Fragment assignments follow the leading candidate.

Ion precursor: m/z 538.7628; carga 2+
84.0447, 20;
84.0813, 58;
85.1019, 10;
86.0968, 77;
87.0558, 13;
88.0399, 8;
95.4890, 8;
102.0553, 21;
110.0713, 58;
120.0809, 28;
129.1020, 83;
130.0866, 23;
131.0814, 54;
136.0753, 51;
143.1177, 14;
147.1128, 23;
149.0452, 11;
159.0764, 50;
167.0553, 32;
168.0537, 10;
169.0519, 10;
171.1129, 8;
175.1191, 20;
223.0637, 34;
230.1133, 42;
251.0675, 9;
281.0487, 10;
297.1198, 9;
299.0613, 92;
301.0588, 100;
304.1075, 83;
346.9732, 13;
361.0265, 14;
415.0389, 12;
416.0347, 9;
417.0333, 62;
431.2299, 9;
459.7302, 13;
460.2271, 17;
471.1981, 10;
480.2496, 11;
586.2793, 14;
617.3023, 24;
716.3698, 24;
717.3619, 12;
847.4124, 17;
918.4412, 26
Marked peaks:
m/z 129.1020: y1-H2O
m/z 84.0813: Imm-K-NH3
m/z 110.0713: Imm-H
m/z 131.0814: a2
m/z 159.0764: b2
m/z 230.1133: b3
m/z 120.0809: Imm-F
m/z 918.4412: y8
m/z 617.3023: y5
m/z 716.3698: y6
m/z 147.1128: y1
m/z 130.0866: y1-NH3
m/z 460.2271: b5
m/z 847.4124: y7
m/z 459.7302: y8²⁺
m/z 480.2496: y4
m/z 471.1981: int(HFAD)
m/z 88.0399: Imm-D
Likeliest peptide: SAAMVHFADK [very strong, 99%]
Formula: C47H73N13O14S; Precursor error: -0.9 ppm; Residues whose order the peaks leave open: S1-A2, F7-D9

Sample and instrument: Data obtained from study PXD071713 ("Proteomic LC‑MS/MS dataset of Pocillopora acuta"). The specimen is from Pocillopora acuta. Sample details: material: whole larvae (pool of 10); time: stage 4 settler. enzyme=trypsin. The instrument in this experiment was Q Exactive HF; ions were fragmented by HCD.